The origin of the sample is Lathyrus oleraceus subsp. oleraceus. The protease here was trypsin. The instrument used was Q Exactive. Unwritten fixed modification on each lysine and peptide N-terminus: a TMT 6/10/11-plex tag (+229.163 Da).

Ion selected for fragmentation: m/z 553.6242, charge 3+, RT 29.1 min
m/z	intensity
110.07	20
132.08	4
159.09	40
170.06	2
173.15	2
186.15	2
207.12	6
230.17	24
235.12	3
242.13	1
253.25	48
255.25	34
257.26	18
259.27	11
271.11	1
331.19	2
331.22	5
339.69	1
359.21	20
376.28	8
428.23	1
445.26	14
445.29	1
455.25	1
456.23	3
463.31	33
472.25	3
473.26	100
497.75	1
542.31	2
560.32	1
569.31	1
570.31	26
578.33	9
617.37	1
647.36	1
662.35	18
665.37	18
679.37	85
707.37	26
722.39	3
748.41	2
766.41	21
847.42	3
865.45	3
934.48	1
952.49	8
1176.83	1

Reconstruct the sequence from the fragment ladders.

Precursor neutral mass is 1657.851 Da (m/z 553.6242, charge state 3+).

y ions in order from the C-terminus, measured from water plus a proton (19.018):
y1 376.28: +357.26 = K(+229.16)
y2 463.31: +87.03 = S
y3 578.33: +115.02 = D
y4 665.37: +87.04 = S
y5 766.41: +101.04 = T
y6 952.49: +186.08 = W
Difference between MH+ and the last y ion: 706.37 = residues not identified by this step

b series, N-terminal end first, starting from the mass of a proton (1.007):
b1 359.21: +358.20 = E with the terminal +229.16
b2 473.26: +114.05 = N
b3 570.31: +97.05 = P
b4 707.37: +137.06 = H

The spectrum matches ENPHWTSDSK, whose calculated mass is 1657.847 Da.

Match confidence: very high
Fragment matches: immonium H 110.07, immonium W 159.09, internal-PH-CO 207.12, cleaved tag 230.17, internal-PH 235.12, a1 331.22, b1 359.21, y1 376.28, a2 445.26, y2-H2O 445.29, b2-H2O 455.25, b2-NH3 456.23, y2 463.31, b2 473.26, b6 2+ 497.75, a3 542.31, y3-H2O 560.32, b3 570.31, y3 578.33, y4-H2O 647.36, y4 665.37, a4 679.37, b4 707.37, y5-H2O 748.41, y5 766.41, y6-H2O 934.48, y6 952.49